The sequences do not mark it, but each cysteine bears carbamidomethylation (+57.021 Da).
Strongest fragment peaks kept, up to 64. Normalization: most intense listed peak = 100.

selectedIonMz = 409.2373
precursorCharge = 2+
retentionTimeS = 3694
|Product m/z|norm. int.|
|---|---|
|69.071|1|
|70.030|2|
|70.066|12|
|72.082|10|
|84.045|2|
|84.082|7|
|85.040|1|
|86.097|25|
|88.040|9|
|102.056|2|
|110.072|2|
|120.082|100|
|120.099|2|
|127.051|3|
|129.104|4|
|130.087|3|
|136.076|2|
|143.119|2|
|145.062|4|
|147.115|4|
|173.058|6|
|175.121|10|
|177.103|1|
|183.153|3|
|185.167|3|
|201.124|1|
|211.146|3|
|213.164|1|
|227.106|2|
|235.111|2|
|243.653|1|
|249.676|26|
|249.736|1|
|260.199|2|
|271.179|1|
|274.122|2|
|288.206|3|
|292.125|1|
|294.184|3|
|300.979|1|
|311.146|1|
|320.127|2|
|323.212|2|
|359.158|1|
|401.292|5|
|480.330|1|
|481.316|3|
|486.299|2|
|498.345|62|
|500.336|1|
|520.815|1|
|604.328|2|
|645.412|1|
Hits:
1. DGFPLLR, probability 0.95
Modified residues: none
Mass error: +13.0 ppm
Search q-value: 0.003
Protein: U2 small nuclear ribonucleoprotein A' (SNRPA1, P09661)
Residues: 58-64
Measured neutral mass: 816.460 Da
Order not fixed by the main ion series: D1-G2
Explained peaks: 70.066 [immonium P]; 86.097 [immonium L/I]; 88.040 [a1]; 120.082 [immonium F]; 145.062 [a2]; 173.058 [b2]; 175.121 [y1]; 183.153 [int. PL-CO]; 211.146 [int. PL]; 249.676 [y4(2+)]; 271.179 [y2-NH3]; 288.206 [y2]; 320.127 [b3]; 323.212 [y5(2+)]; 401.292 [y3]; 481.316 [y4-NH3]; 498.345 [y4]; 645.412 [y5]

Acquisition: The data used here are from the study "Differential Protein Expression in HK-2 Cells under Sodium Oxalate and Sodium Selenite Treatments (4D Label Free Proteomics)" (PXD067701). This sample is of Homo sapiens origin. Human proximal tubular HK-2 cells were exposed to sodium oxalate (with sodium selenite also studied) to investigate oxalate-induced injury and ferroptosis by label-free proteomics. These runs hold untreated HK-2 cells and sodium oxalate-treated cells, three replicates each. Recorded for this sample: strain: HK-2; material: cells. The protein sample was treated with trypsin for digestion. Acquisition details: instrument Q Exactive, fragmentation HCD.